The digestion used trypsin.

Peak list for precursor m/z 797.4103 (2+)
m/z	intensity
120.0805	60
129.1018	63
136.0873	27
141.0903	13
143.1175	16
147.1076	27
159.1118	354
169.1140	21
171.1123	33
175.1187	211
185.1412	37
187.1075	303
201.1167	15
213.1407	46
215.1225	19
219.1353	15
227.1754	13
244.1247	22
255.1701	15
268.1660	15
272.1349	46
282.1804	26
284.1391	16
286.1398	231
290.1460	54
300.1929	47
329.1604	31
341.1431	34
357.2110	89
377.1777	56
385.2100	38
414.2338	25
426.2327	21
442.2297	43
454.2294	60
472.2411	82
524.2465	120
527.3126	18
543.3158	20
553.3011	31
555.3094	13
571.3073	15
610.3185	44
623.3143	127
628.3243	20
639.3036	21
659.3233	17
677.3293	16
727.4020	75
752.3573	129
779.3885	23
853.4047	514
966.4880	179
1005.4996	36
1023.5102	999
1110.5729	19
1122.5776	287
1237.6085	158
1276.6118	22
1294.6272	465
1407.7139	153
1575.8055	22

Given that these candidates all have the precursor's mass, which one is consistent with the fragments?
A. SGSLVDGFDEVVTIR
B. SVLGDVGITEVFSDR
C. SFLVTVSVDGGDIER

Answer B: SVLGDVGITEVFSDR.

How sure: high
Peaks accounted for: {"120.0805": "Imm-F", "143.1175": "LG-CO internal", "159.1118": "a2+", "171.1123": "LG internal", "175.1187": "y1+", "187.1075": "b2+", "272.1349": "y2-H2O+", "282.1804": "b3-H2O+", "286.1398": "LGD internal", "290.1460": "y2+", "300.1929": "b3+", "357.2110": "b4+", "377.1777": "y3+", "385.2100": "VLGD internal", "454.2294": "b5-H2O+", "472.2411": "b5+", "524.2465": "y4+", "543.3158": "a6+", "553.3011": "b6-H2O+", "571.3073": "b6+", "610.3185": "b7-H2O+", "623.3143": "y5+", "628.3243": "b7+", "639.3036": "y12-NH3++", "752.3573": "y6+", "853.4047": "y7+", "966.4880": "y8+", "1005.4996": "y9-H2O+", "1023.5102": "y9+", "1122.5776": "y10+", "1237.6085": "y11+", "1276.6118": "y12-H2O+", "1294.6272": "y12+", "1407.7139": "y13+"}